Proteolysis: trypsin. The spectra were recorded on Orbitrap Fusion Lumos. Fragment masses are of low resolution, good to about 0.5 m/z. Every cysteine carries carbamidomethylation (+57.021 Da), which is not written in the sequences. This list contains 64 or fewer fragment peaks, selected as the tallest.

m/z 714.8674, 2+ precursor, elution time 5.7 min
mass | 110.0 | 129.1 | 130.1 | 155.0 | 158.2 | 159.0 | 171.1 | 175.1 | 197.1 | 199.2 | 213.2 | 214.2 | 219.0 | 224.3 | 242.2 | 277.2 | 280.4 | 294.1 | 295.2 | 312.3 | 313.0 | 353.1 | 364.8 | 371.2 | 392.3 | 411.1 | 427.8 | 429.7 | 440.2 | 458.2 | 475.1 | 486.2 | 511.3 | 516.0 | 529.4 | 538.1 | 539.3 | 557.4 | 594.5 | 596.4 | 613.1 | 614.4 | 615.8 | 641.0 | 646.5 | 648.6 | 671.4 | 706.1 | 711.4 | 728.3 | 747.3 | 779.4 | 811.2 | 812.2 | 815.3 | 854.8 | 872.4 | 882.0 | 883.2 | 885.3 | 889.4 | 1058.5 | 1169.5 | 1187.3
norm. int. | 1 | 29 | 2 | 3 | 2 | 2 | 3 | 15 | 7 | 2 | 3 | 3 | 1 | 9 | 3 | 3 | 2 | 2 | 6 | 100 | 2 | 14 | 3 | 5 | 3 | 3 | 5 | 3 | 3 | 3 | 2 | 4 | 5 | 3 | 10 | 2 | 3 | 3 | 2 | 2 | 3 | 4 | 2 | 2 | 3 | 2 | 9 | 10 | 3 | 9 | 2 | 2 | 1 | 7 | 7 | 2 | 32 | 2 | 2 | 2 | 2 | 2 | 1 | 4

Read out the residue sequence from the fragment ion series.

Precursor (2+) at m/z 714.8674: neutral mass 1427.720 Da.

y ions in order from the C-terminus, measured from water plus a proton (19.018):
y1 175.1: +156.1 = R
y2 312.3: +137.2 = H
y ion 671.4: +359.1 = residues left unassigned
y ion 728.3: +56.9 = G
y ion 815.3: +87.0 = S
y ion 872.4: +57.1 = G
y ion 1058.5: +186.1 = a gap consistent with W, or A + D, or E + G, or S + V
Step from the last y ion to MH+: 370.2 = residues left unassigned

b ions read from the N-terminal end; the starting point is a proton (1.007):
b2 242.2: +241.2 = a gap consistent with K/Q + L/I
b3 371.2: +129.0 = E
b4 458.2: +87.0 = S
b5 557.4: +99.2 = V
b6 614.4: +57.0 = G
b ion 889.4: +275.0 = a gap consistent with C(+57.02) + D, or F + K/Q, or K/Q + M(+15.99)

From b 889.4, y 671.4 and the neutral mass: 131.1 = M
From b 889.4, y 312.3 and the neutral mass: 228.0 = a gap consistent with D + L/I, or E + V, or M + P, or N + N

That gives [gap 241.2]ESVGSGM[gap 228.0]HR; these steps do not settle the rest.

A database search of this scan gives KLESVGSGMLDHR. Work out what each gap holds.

241.2: KL, 241.179 by calculation
228.0: LD, 228.111 by calculation
Whole peptide: calculated 1427.719 Da, measured 1427.720.

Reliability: 99%
Fragment annotation:
- y1+, 175.1
- y2+, 312.3
- y5+, 671.4
- y6+, 728.3
- y6++, 364.8
- y7+, 815.3
- y8+, 872.4
- y9++, 486.2
- y10+, 1058.5
- b2+, 242.2
- b3+, 371.2
- b4+, 458.2
- b5+, 557.4
- b6+, 614.4
- b9+, 889.4
- y2-H2O+, 294.1
- y2-NH3+, 295.2
- y6-NH3+, 711.4
- b2-H2O+, 224.3
- b3-H2O+, 353.1
- b4-H2O+, 440.2
- b5-H2O+, 539.3
- a2+, 214.2
- a5+, 529.4
- p-H2O++, 706.1
- imm(H), 110.0